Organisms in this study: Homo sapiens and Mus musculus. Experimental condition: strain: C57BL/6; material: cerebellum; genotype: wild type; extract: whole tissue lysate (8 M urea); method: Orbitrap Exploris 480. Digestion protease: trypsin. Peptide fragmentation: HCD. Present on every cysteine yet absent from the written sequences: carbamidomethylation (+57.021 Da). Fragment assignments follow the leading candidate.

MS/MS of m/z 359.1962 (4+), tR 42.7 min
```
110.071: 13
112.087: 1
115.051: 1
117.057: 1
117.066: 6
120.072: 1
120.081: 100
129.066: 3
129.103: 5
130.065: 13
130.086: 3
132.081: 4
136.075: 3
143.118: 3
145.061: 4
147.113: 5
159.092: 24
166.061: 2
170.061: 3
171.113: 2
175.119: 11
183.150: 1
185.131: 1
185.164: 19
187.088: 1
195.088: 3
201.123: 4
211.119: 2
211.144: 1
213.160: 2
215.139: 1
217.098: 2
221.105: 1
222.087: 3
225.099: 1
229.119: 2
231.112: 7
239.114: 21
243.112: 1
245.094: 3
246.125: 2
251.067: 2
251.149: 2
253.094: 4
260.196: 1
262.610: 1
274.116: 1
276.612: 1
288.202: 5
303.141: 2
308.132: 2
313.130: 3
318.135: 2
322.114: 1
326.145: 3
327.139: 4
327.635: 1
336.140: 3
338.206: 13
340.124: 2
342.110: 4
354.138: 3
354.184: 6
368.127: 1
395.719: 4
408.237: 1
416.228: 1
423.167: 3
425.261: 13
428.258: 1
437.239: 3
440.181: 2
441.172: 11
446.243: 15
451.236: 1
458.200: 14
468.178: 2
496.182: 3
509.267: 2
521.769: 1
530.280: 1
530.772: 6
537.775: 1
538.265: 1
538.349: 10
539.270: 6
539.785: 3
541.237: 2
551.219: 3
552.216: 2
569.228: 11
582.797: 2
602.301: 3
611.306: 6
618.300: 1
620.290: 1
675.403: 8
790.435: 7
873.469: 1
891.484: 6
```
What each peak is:
175.119	y1
288.202	y2
425.261	y3
538.349	y4
675.403	y5
338.206	y5(2+)
790.435	y6
395.719	y6(2+)
891.484	y7
446.243	y7(2+)
582.797	y9(2+)
611.306	y10(2+)
213.160	b2
408.237	y3-NH3
873.469	y7-H2O
437.239	y7-H2O(2+)
530.280	y8-H2O(2+)
530.772	y8-NH3(2+)
602.301	y10-H2O(2+)
185.164	a2
354.138	internal TDH
110.071	immonium H
112.087	immonium R-NH3
159.092	immonium W
Top hit: VIGSWTDHLHLR
Certainty: secure, 99%
Other candidates: none close
PTMs: none
Molecular formula: C65H100N20O17
Explained intensity: 35%
Order not fixed by the main ion series: V1-I2, S4-W5